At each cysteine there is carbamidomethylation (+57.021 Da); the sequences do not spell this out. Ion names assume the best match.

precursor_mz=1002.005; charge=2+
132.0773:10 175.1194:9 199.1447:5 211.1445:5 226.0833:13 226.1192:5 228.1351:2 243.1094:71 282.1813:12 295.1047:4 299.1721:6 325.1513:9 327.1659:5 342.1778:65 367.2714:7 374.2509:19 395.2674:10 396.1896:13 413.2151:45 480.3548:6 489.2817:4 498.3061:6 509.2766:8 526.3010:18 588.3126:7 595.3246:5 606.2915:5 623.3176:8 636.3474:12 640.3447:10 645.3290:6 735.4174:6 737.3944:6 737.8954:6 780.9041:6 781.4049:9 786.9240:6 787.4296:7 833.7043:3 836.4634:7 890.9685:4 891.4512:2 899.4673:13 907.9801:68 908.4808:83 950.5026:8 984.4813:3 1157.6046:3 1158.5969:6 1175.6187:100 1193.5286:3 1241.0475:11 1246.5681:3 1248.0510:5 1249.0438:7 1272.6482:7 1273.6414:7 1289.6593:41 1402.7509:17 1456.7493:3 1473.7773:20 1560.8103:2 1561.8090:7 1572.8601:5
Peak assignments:
1175.6187  y10
342.1778  internal-NQV
413.2151  b3
1289.6593  y11
374.2509  y3
396.1896  b3-17
636.3474  y5
175.1194  y1
950.5026  y8
836.4634  y7
588.3126  y10^2
645.3290  y11^2
735.4174  y6
1158.5969  y10-17
299.1721  internal-QVA
489.2817  y4
1157.6046  y10-18
Candidates, best first:
1) (ac)-KNQVAMNPQNTVFDAKR (confidence 0.85)
Mods: acetylation on the N-terminus
Formula: C85H139N27O27S
Calculated monoisotopic mass: 2002.0054 Da
Matched intensity: 40%
Backbone bonds with an ion: 10 of 16
Protein: Heat shock 70 kDa protein 1-like (HSPA1L, P34931)
Protein's organism: Homo sapiens
Observed mass: 2001.995 Da
Residues the ladder does not order: K1-Q3, V4-M6, P8-Q9, A15-K16

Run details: The biological material was derived from Homo sapiens. Fragmentation used: HCD.